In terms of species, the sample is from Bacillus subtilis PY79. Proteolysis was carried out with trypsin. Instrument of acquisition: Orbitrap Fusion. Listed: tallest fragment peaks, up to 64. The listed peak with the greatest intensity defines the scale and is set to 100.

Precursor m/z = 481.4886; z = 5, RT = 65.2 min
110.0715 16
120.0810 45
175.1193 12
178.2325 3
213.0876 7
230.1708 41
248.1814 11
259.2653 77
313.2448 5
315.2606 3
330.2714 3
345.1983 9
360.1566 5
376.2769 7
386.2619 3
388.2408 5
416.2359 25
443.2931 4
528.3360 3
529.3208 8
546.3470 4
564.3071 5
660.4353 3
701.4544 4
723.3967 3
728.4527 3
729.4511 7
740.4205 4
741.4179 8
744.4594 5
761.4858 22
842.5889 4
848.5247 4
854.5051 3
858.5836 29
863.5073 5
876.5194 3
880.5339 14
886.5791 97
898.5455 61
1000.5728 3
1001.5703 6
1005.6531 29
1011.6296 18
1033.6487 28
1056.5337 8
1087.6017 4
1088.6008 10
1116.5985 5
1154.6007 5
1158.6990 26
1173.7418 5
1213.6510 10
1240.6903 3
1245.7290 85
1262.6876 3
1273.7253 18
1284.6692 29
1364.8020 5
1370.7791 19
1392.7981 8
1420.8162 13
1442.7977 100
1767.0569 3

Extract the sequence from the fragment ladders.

For precursor m/z 481.4886 and charge 5+: neutral mass 2402.407 Da.

Beginning at water plus a proton (19.018), read the y ions from the C-terminus:
y1 175.1193: +156.1015 = R
y3 660.4353: +485.3160 = a gap, perhaps K(+229.16) + Q
y4 761.4858: +101.0505 = T
y5 898.5455: +137.0597 = H
y6 1011.6296: +113.0841 = L/I
y7 1158.6990: +147.0694 = F
y8 1273.7253: +115.0263 = D
y9 1370.7791: +97.0538 = P
The whole peptide (MH+) lies 1032.63 above the last y ion, matching a gap, left open

Here is the b series, read from the N-terminus and starting from a proton (1.007):
b1 345.1983: +344.1910 = D with the terminal +229.16
b2 416.2359: +71.0376 = A
b3 529.3208: +113.0849 = L/I
b4 886.5791: +357.2583 = K(+229.16)
b5 1033.6487: +147.0696 = F
b7 1245.7290: +212.0803 = a gap, perhaps D + P
b8 1392.7981: +147.0691 = F

Putting the steps together: [+229.1629]-DALK[+229.1629]FPDFLHT<gap 485.3160>R. This is not a full sequence. Any L could be I.

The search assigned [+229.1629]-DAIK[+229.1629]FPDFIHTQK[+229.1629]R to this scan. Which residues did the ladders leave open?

485.3160: QK[+229.1629], 485.316 by calculation
Whole peptide: calculated 2402.404 Da, measured 2402.407.

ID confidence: high
Fragment assignments: 886.5791 [b4], 1245.7290 [b7], 898.5455 [y5], 120.0810 [Imm-F], 230.1708 [tag ion], 858.5836 [a4], 1005.6531 [a5], 1033.6487 [b5], 1158.6990 [y7], 416.2359 [b2], 761.4858 [y4], 1370.7791 [y9], 1011.6296 [y6], 1273.7253 [y8], 110.0715 [Imm-H], 880.5339 [y5-H2O], 175.1193 [y1], 345.1983 [b1], 529.3208 [b3], 1392.7981 [b8], 213.0876 [internal-PD], 388.2408 [a2], 1364.8020 [a8], 360.1566 [internal-FPD], 744.4594 [y4-NH3], 660.4353 [y3]